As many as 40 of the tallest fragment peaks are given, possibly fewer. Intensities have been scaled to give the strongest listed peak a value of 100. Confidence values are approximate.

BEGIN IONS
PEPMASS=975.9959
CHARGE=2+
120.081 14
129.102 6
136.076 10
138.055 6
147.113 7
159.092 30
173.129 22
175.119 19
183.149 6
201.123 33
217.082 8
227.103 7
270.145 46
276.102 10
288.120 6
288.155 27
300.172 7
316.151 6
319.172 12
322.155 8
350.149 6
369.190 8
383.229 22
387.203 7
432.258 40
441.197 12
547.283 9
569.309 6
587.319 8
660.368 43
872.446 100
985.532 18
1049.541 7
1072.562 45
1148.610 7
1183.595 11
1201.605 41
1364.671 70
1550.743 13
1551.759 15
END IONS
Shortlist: {"SLSLWYESLPDLDISGR": "99%"}
Calculated mass: 1949.9735 Da
Error: +1.9 ppm
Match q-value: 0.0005
Identified fragments: [(136.076, "immonium Y"), (159.092, "immonium W"), (173.129, "a(2)"), (175.119, "y(1)"), (201.123, "b(2)"), (217.082, "int ES"), (270.145, "b(3)-H2O"), (288.155, "b(3)"), (300.172, "int LW"), (316.151, "int DIS"), (319.172, "y(3)"), (322.155, "int WY-CO"), (350.149, "int WY"), (369.190, "int SLW-H2O"), (383.229, "b(4)-H2O"), (387.203, "int SLW"), (432.258, "y(4)"), (441.197, "int PDLD"), (547.283, "y(5)"), (569.309, "b(5)-H2O"), (587.319, "b(5)"), (660.368, "y(6)"), (872.446, "y(8)"), (985.532, "y(9)"), (1072.562, "y(10)"), (1183.595, "y(11)-H2O"), (1201.605, "y(11)"), (1364.671, "y(12)"), (1550.743, "y(13)"), (1551.759, "y(13) iso1")]

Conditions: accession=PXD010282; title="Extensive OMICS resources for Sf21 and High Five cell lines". The study covers Spodoptera frugiperda and Trichoplusia ni. The sample: strain: Sf21; material: cells; extract: tryptic peptides, high pH reversed-phase prefractionated; method: MaxQuant Andromeda peak list, HCD FTMS. Digestion was done with trypsin. Charge deconvolution was applied to those fragments whose charge was readable.